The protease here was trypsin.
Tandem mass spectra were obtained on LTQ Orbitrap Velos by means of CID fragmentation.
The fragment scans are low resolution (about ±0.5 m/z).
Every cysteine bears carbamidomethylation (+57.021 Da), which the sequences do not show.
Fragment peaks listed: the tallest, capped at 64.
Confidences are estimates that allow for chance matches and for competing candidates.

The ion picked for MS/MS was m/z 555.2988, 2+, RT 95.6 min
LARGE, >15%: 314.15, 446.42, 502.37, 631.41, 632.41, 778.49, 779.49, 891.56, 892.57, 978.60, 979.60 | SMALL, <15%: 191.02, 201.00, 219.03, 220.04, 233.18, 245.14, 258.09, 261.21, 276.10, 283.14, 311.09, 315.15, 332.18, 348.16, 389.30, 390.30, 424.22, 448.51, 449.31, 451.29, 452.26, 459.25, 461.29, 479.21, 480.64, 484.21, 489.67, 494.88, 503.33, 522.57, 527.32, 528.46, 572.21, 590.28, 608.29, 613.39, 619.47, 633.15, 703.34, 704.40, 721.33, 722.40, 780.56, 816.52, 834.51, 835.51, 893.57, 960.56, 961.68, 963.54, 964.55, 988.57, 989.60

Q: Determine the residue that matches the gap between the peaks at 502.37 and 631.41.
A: Subtraction gives 129.04, which matches the residue mass of glutamate (E) (129.04).

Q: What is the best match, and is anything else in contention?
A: MSLFEIIEK [very high, 99%]

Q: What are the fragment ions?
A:
* 276.10 = y2
* 389.30 = y3
* 502.37 = y4
* 631.41 = y5
* 778.49 = y6
* 891.56 = y7
* 446.42 = y7^2
* 978.60 = y8
* 219.03 = b2
* 332.18 = b3
* 479.21 = b4
* 608.29 = b5
* 721.33 = b6
* 834.51 = b7
* 963.54 = b8
* 258.09 = y2-H2O
* 613.39 = y5-H2O
* 960.56 = y8-H2O
* 314.15 = b3-H2O
* 461.29 = b4-H2O
* 590.28 = b5-H2O
* 703.34 = b6-H2O
* 816.52 = b7-H2O
* 191.02 = a2
* 451.29 = a4
* 390.30 = y3 M+1
* 503.33 = y4 M+1
* 632.41 = y5 M+1
* 722.40 = b6 M+1
* 779.49 = y6 M+1
* 835.51 = b7 M+1
* 892.57 = y7 M+1
* 961.68 = y8-H2O M+1
* 964.55 = b8 M+1
* 979.60 = y8 M+1

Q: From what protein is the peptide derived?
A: Pyrimidine-nucleoside phosphorylase (deoA, Q601A4, Mesomycoplasma hyopneumoniae), residues 1 to 9.

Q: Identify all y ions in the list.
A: y2, y3, y4, y5, y6, y7 and y8.